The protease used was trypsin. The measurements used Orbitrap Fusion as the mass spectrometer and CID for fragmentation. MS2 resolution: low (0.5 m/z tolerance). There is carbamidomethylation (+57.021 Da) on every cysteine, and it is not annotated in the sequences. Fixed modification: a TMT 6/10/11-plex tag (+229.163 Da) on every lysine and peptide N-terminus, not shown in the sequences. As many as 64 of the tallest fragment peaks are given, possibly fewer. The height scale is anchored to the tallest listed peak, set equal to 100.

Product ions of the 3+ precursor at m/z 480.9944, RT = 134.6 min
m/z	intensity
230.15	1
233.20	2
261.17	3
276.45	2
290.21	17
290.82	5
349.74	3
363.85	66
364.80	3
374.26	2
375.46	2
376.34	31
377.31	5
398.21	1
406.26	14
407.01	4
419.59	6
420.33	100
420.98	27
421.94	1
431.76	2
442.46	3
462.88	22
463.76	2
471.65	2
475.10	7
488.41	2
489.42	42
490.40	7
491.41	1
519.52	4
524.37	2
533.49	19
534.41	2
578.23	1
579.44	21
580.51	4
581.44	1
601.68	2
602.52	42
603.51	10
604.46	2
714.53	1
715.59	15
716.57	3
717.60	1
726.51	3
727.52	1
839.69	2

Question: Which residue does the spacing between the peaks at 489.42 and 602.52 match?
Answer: They sit 113.10 apart, and that matches leucine or isoleucine (L/I) (residue mass 113.08).

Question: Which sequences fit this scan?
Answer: LVHFLLLK, probability 99%

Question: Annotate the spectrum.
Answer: [(290.21, "b(3)++"), (363.85, "b(4)++"), (376.34, "y(1)"), (377.31, "y(1) 13C"), (420.33, "b(5)++"), (431.76, "y(5)++"), (442.46, "b(2)"), (489.42, "y(2)"), (490.40, "y(2) 13C"), (524.37, "b(7)-H2O++"), (533.49, "b(7)++"), (579.44, "b(3)"), (580.51, "b(3) 13C"), (602.52, "y(3)"), (603.51, "y(3) 13C"), (715.59, "y(4)"), (716.57, "y(4) 13C"), (726.51, "b(4)"), (727.52, "b(4) 13C")]

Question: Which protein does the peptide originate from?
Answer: Melanoma-associated antigen 2 (MAGEA2, P43356), residues 116 to 123 (not unique: other genes encoding it, 3).